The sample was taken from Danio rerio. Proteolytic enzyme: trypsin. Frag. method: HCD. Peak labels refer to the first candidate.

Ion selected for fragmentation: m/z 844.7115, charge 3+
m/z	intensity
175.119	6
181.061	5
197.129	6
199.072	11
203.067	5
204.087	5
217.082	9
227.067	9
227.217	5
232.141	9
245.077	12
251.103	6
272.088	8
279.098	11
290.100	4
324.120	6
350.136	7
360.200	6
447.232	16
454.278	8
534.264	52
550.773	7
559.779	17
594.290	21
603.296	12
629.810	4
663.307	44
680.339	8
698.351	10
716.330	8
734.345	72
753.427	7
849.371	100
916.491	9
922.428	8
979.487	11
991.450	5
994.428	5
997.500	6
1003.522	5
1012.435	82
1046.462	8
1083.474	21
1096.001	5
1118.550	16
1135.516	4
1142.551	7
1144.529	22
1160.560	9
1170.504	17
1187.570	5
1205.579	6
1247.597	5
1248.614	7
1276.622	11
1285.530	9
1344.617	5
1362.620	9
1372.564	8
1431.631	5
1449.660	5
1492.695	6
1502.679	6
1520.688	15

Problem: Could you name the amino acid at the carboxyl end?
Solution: Arginine, i.e. R.

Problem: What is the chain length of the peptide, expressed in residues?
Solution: 23 residues in total.

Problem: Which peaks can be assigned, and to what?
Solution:
* 175.119 = y1
* 197.129 = int. PV
* 203.067 = int. SD
* 217.082 = a2
* 227.067 = b2-H2O
* 232.141 = y2
* 245.077 = b2
* 251.103 = int. YS
* 272.088 = int. SDS-H2O
* 279.098 = int. YD
* 290.100 = int. SDS
* 324.120 = b3-H2O
* 350.136 = int. AYD
* 360.200 = y3
* 447.232 = y4
* 454.278 = int. PVTR
* 534.264 = y5
* 663.307 = y6
* 680.339 = b6-H2O
* 698.351 = b6
* 716.330 = y7-H2O
* 734.345 = y7
* 849.371 = y8
* 979.487 = b9-H2O
* 994.428 = y9-H2O
* 997.500 = b9
* 1012.435 = y9
* 1046.462 = y19++
* 1083.474 = y10
* 1096.001 = y20++
* 1135.516 = y21-H2O++
* 1142.551 = b10-H2O
* 1144.529 = y21++
* 1160.560 = b10
* 1170.504 = y11
* 1247.597 = b11
* 1285.530 = y12
* 1344.617 = b12-H2O
* 1362.620 = b12
* 1372.564 = y13
* 1431.631 = b13-H2O
* 1449.660 = b13
* 1492.695 = a14
* 1502.679 = b14-H2O
* 1520.688 = b14

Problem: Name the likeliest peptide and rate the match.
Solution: {"EDPVTRPTTYSDSAYDAESSQGR": "99%"}

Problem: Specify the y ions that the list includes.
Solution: y1, y2, y3, y4, y5, y6, y7, y8, y9, y10, y11, y12, y13, y19, y20 and y21.

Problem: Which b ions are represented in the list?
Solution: b2, b6, b9, b10, b11, b12, b13 and b14.

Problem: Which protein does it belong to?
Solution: Bucky ball (buc, H0WFA5), residues 184 to 206.

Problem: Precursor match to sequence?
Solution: The calculated value is m/z 844.7089, and the resulting error is +3.1 ppm.